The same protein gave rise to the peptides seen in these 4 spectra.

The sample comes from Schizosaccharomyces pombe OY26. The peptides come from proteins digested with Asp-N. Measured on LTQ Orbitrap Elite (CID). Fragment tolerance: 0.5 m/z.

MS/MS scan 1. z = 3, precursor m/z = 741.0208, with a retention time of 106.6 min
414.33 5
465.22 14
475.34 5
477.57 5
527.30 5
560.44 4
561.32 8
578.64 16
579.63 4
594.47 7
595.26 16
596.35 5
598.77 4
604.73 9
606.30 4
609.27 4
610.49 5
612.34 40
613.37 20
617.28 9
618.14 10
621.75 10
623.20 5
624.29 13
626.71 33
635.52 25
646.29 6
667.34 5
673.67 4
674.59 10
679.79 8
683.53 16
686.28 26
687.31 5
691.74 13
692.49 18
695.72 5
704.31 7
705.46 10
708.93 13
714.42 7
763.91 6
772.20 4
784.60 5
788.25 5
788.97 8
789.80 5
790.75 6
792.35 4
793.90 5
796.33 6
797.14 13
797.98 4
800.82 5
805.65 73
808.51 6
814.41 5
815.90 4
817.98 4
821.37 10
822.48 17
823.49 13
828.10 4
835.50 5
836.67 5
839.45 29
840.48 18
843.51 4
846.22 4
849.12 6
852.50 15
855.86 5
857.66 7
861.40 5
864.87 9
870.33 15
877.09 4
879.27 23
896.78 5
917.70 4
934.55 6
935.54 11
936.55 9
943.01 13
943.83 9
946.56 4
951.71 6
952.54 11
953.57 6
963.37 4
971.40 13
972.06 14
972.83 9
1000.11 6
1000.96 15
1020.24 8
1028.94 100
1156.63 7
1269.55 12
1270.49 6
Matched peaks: [(1028.94, "b19^2+"), (805.65, "b15^2+"), (612.34, "y5"), (626.71, "y17^3+ or b12-H2O^2+"), (839.45, "y7"), (686.28, "b19^3+"), (635.52, "b12^2+"), (879.27, "b16^2+"), (613.37, "y5 M+1"), (840.48, "y7 M+1"), (822.48, "y7-NH3"), (595.26, "b5"), (578.64, "b11^2+"), (465.22, "y4"), (943.01, "b17^2+"), (691.74, "b13^2+"), (1269.55, "b12"), (935.54, "y8-NH3"), (952.54, "y8"), (821.37, "y7-H2O"), (953.57, "y8 M+1"), (1270.49, "b12 M+1"), (596.35, "b5 M+1")]
Sequence: DVENHDSSTNGLINLFKNGF
Conf.: very high

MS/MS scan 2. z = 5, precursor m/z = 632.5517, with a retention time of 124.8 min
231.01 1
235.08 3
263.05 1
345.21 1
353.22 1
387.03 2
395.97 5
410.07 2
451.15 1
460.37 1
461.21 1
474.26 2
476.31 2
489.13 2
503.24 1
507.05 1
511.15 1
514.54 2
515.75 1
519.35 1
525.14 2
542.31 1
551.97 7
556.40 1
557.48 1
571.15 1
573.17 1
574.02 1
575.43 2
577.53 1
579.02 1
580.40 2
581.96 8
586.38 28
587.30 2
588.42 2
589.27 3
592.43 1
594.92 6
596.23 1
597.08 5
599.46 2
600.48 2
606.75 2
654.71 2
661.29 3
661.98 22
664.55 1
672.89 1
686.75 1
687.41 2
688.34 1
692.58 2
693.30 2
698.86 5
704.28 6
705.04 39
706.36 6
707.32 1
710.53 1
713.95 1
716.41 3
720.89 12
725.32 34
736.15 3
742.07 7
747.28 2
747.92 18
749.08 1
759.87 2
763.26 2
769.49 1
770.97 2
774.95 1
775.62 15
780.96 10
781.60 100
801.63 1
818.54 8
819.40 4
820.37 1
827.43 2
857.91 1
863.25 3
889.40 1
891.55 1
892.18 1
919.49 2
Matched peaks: [(781.60, "y21^3+"), (818.54, "b7"), (551.97, "y15^3+"), (594.92, "y16^3+"), (819.40, "b7 M+1"), (235.08, "a2"), (474.26, "y4")]
Sequence: DFSKNLITEETVELLVKLAKEANVEGLR
Conf.: very high

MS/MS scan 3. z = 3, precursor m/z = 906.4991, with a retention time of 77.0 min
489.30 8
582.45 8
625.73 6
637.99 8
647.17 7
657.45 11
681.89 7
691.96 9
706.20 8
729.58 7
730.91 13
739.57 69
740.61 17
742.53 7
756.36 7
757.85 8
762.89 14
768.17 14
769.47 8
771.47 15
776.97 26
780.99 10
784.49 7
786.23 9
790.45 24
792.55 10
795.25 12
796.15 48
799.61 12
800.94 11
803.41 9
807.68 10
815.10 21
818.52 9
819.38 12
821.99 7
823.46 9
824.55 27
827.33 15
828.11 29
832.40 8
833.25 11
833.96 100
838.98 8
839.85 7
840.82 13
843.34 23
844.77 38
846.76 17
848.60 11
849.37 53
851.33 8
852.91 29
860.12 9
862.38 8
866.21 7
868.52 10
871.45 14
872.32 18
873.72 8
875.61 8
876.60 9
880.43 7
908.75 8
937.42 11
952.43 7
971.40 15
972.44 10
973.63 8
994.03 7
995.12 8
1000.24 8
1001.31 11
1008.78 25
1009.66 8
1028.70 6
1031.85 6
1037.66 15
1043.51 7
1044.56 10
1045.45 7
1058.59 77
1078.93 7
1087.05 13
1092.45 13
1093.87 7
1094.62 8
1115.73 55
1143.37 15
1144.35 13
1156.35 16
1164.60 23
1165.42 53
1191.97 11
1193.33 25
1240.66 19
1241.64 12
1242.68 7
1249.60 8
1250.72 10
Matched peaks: [(1058.59, "b20^2+"), (739.57, "b14^2+"), (796.15, "b23^3+"), (844.77, "b16^2+ or y25^3+"), (1193.33, "b23^2+"), (1008.78, "b19^2+"), (843.34, "b8"), (1164.60, "b22^2+"), (1240.66, "y13"), (971.40, "b9"), (1241.64, "y13 M+1"), (972.44, "b9 M+1"), (908.75, "b17^2+"), (1249.60, "b24^2+"), (489.30, "y6")]
Sequence: DAVRSGAWKGYTGKPIKSIVNVGIGGS
Conf.: very high

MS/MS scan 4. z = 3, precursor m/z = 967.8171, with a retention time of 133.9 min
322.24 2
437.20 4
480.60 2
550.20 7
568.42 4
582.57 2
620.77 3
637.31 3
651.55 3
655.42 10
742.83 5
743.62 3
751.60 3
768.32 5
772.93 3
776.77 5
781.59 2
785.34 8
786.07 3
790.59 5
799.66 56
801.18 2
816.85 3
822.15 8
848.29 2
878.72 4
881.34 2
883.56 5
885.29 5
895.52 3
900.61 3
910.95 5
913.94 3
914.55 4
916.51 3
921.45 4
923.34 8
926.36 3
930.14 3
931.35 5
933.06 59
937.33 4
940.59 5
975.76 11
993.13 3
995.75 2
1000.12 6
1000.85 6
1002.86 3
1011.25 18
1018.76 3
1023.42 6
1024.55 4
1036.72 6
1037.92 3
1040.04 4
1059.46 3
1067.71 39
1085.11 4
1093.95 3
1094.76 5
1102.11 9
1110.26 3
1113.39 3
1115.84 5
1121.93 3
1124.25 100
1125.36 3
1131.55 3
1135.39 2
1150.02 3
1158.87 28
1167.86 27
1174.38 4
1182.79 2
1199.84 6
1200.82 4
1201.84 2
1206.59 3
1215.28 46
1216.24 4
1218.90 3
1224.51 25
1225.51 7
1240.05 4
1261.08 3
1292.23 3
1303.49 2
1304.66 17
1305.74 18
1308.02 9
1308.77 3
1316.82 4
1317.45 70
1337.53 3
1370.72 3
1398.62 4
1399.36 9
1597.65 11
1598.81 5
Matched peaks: [(1124.25, "b20^2+"), (1317.45, "b23^2+"), (799.66, "b13^2+"), (1215.28, "b22-H2O^2+"), (1067.71, "b19^2+"), (1158.87, "b21-H2O^2+"), (1167.86, "b21^2+"), (1224.51, "b10-H2O or b22^2+"), (1011.25, "b18^2+"), (1304.66, "y12"), (1597.65, "b13"), (975.76, "b17^2+"), (655.42, "y5"), (1308.02, "b23-H2O^2+"), (550.20, "y4-H2O"), (1023.42, "y9"), (742.83, "b12^2+"), (1598.81, "b13 M+1"), (885.29, "b7-H2O"), (768.32, "y6"), (1024.55, "y9 M+1"), (1113.39, "b9"), (881.34, "y7")]
Sequence: DEYFC[Carbamidomethyl]STPLEKNIPALAALISIWYS
Conf.: very high

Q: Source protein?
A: Glucose-6-phosphate isomerase (pgi1, P78917).

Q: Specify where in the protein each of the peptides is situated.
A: DFSKNLITEETVELLVKLAKEANVEGLR (59-86), DAVRSGAWKGYTGKPIKSIVNVGIGGS (139-165), DEYFCSTPLEKNIPALAALISIWYS (309-333), DVENHDSSTNGLINLFKNGF (531-550).

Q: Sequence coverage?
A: 100 out of 550 residues (18%).